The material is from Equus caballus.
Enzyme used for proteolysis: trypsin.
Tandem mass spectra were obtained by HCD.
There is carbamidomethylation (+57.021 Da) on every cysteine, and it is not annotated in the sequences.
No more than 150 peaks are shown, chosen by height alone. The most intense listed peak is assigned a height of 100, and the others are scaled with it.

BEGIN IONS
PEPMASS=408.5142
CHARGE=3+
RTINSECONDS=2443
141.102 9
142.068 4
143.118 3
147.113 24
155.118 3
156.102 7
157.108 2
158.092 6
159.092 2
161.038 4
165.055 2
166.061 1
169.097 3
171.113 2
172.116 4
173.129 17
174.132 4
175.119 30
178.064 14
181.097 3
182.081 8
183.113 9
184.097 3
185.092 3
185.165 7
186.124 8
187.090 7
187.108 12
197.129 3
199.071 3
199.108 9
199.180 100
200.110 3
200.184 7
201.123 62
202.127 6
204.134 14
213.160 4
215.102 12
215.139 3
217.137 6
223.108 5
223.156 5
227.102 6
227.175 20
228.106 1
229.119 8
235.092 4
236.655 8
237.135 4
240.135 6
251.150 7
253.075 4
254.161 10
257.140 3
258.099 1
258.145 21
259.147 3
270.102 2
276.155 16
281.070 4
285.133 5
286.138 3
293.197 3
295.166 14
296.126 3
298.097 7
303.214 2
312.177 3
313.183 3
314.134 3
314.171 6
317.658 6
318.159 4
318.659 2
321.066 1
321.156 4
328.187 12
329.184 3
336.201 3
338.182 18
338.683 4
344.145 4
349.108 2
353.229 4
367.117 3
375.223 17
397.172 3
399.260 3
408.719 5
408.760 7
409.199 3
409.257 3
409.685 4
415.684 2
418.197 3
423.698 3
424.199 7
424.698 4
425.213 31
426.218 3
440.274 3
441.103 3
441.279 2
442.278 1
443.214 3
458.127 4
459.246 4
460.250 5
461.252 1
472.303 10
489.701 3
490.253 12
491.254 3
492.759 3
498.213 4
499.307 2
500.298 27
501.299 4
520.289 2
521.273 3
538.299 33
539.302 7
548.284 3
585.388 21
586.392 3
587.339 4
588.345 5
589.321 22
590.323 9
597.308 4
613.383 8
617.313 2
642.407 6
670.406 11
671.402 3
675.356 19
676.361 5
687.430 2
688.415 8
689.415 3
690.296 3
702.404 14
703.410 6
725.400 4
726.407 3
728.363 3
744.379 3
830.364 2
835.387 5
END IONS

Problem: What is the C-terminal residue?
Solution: Arginine, R.

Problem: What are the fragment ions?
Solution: y_1 = 175.119 | y_2 = 338.182 | y_3 = 425.213 | y_4 = 538.299 | y_5 = 675.356 | y_6 = 835.387 | y_6 2+ = 418.197 | y_7 2+ = 498.213 | b_2 = 229.119 | y_1-H2O = 157.108 | y_1-NH3 = 158.092 | y_2-NH3 = 321.156 | y_4-H2O = 520.289 | y_4-NH3 = 521.273 | y_7-NH3 2+ = 489.701 | a_2 = 201.123 | int(CCH) = 458.127 | a_2 isotope = 202.127 | y_3 isotope = 426.218 | y_4 isotope = 539.302 | y_5 isotope = 676.361

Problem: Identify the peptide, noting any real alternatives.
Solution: DLCCHLSYR
Match probability: 0.99